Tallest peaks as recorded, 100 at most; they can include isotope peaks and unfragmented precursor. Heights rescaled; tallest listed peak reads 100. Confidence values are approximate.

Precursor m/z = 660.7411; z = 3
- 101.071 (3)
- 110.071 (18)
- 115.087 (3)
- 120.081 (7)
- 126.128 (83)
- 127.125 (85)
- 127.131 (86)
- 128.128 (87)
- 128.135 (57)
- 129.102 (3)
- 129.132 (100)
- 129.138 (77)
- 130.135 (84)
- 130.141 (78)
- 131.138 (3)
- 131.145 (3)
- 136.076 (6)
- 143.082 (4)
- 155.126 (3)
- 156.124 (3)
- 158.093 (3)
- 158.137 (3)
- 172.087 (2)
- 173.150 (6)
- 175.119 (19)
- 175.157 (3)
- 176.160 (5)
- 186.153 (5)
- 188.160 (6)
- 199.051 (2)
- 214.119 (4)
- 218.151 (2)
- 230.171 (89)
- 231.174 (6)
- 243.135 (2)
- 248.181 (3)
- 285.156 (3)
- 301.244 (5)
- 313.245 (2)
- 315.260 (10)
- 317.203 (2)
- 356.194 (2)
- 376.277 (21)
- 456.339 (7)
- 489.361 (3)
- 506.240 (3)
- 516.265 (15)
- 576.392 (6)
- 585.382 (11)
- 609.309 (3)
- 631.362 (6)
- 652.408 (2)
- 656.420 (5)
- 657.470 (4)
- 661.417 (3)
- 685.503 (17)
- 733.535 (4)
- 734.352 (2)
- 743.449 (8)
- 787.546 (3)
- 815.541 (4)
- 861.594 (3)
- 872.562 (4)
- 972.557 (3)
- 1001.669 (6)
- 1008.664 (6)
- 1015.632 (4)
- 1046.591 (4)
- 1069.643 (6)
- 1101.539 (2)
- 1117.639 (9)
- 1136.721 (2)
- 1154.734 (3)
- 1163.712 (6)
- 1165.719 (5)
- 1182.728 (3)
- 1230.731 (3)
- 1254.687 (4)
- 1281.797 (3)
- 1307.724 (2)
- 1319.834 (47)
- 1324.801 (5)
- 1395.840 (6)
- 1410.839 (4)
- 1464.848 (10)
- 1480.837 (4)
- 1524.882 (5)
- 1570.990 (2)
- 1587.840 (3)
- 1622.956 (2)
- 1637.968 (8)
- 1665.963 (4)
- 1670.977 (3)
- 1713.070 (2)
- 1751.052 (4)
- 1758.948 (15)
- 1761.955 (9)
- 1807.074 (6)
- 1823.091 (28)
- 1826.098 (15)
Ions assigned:
ion	m/z
imm(Q)	101.071
imm(F)	120.081
tag reporter	126.128
tag reporter	127.125
tag reporter	127.131
tag reporter	128.128
tag reporter	128.135
tag reporter	129.132
tag reporter	129.138
tag reporter	130.135
tag reporter	130.141
tag reporter	131.138
tag reporter	131.145
cleaved tag	230.171
cleaved tag isotope	231.174
a1	315.260
y1	376.277
b2	456.339
b3	585.382
b4	656.420
y2	733.535
b5	743.449
y3	861.594
b7	972.557
y4	1008.664
y5	1136.721
y7	1324.801
y8	1395.840
y9	1524.882
y10	1637.968
Peptide call: [TMT6plex]-LLEASTQFQK[TMT6plex]K[TMT6plex] 99%
Precursor error: -0.5 ppm; Share of listed intensity explained: 70%; Bonds covered: 10 of 10; Protein's organism: Homo sapiens; Observed mass: 1979.201 Da

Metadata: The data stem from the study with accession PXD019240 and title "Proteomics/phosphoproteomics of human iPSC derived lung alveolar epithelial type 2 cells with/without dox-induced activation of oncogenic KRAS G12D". The sample is from Homo sapiens. Protease: trypsin. Data acquired on Q Exactive HF-X. Peaks come from MaxQuant's processed lists, in which most multiply charged fragments are given as 1+.